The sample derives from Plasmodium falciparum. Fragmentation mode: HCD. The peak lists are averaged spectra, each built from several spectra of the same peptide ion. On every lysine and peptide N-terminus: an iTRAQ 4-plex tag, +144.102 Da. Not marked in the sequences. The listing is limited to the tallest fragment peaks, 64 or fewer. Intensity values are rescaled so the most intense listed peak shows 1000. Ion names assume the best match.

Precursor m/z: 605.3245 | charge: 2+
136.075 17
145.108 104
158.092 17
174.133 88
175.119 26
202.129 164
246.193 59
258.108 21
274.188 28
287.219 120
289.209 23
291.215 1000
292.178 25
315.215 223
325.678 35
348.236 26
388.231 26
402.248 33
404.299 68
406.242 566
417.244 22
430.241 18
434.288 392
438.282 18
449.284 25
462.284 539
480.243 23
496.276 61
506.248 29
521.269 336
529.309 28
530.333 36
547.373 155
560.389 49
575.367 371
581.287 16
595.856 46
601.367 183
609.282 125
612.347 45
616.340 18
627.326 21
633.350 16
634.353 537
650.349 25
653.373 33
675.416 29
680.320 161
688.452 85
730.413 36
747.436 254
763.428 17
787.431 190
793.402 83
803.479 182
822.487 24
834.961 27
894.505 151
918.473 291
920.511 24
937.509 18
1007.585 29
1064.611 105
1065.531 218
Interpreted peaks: 175.119 -> y1 +R | 417.244 -> y3 +IE | 530.333 -> y4 +L | 601.367 -> y5 +A | 730.413 -> y6 +E | 787.431 -> y7 +G | 918.473 -> y8 +M | 292.178 -> b1 +F | 480.243 -> b3 +MG | 609.282 -> b4 +E | 680.320 -> b5 +A | 793.402 -> b6 +L | 158.092 -> y1-17 | 581.287 -> a4 | 145.108 -> intact tag
Proposed peptide: FMGEALIER
Estimated confidence: 0.99
Modified residues: only the fixed ones; Elemental formula: C51[13C]3H88N13[15N]O15S; Backbone bonds with an ion: 7 of 8; Residues whose order the peaks leave open: I7-E8